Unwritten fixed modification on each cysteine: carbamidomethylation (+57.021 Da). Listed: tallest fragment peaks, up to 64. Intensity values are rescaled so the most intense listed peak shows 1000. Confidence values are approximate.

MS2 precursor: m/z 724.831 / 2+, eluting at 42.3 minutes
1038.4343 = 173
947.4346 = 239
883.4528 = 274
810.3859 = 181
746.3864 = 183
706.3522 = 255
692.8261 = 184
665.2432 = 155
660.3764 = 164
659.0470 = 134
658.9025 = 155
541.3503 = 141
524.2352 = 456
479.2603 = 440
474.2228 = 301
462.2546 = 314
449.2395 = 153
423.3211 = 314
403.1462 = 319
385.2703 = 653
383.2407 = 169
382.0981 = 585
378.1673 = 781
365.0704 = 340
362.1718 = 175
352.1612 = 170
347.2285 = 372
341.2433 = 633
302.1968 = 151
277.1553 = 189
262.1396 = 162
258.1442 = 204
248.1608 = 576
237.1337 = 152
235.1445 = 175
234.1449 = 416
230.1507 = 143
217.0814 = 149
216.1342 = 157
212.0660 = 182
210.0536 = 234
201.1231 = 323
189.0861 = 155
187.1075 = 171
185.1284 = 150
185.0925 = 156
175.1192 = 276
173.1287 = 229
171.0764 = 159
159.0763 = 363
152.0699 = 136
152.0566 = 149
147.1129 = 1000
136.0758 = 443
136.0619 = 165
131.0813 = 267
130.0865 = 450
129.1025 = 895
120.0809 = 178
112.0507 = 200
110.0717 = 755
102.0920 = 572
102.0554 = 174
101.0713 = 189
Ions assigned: 101.07 -> imm. Q, 102.06 -> imm. E, 110.07 -> imm. H, 129.10 -> y1-H2O, 130.09 -> y1-NH3, 131.08 -> a2, 147.11 -> y1, 159.08 -> b2, 216.13 -> y2-H2O, 234.14 -> y2, 347.23 -> y3, 352.16 -> int. DVH, 403.15 -> b4, 474.22 -> y8^2, 692.83 -> prec-CH4SO^2, 746.39 -> y7-CH4SO, 810.39 -> y7, 947.43 -> y8, 1038.43 -> b10-CH4SO
Top candidate: SAEDVHGM[Oxidation]MQLSK
Probability correct: 0.60
Other candidates: SAEDVHGMM[Oxidation]QLSK - 0.40
From protein: Eukaryotic translation initiation factor 3 subunit A (egl-45, P34339); Residues: 257-269; Observed mass: 1447.647 Da

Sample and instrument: The study's record names Caenorhabditis elegans and Homo sapiens. The protease here was trypsin. Fragmentation was carried out by HCD, with Q Exactive HF as the instrument.